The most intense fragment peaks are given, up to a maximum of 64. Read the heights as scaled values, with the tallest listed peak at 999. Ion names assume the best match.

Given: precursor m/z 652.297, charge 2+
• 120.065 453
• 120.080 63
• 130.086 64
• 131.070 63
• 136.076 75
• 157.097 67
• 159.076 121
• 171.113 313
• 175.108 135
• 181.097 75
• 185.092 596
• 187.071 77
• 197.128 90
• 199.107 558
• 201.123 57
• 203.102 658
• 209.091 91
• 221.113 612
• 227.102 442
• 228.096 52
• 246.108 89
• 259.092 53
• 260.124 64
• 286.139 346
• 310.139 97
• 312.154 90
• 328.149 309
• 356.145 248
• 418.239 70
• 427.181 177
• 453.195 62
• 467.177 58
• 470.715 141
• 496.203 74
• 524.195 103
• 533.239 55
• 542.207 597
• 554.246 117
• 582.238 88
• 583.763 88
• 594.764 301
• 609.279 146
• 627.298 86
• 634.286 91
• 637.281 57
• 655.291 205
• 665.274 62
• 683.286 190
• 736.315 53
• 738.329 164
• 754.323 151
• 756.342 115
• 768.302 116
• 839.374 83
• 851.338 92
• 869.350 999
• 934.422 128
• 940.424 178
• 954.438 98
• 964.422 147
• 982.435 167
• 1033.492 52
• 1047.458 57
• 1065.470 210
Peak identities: 120.065 (y(1)) | 159.076 (int(AD-CO)) | 171.113 (a(2)) | 181.097 (b(2)-H2O) | 187.071 (int(AD)) | 199.107 (b(2)) | 203.102 (y(2)-H2O) | 209.091 (int(PE-H2O)) | 221.113 (y(2)) | 227.102 (int(PE)) | 259.092 (int(EE)) | 310.139 (b(3)-H2O) | 328.149 (b(3)) | 356.145 (int(EPE)) | 427.181 (int(PEEA)) | 453.195 (int(PEPE)) | 542.207 (int(PEEAD)) | 554.246 (b(5)) | 582.238 (int(PEPEE)) | 655.291 (a(6)) | 665.274 (b(6)-H2O) | 683.286 (b(6)) | 736.315 (b(7)-H2O) | 754.323 (b(7)) | 851.338 (b(8)-H2O) | 869.350 (b(8)) | 954.438 (a(9)) | 964.422 (b(9)-H2O) | 982.435 (b(9)) | 1065.470 (b(10)-H2O)
Putative peptide: TPEPEEADLTTT (secure)
Mods: none
Chemical formula: C54H86N12O25
Theoretical neutral mass: 1302.5827 Da
Cleavages seen: 9 of 11
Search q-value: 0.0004
Precursor neutral mass: 1302.579 Da
Peptide ends: one end was not made by the enzyme
Residues whose order the peaks leave open: T1-P2, P4-E5

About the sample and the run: In terms of species, the sample is from Marchantia polymorpha. Digestion protease: trypsin. Instrument: Orbitrap Exploris 480 (fragmentation by HCD).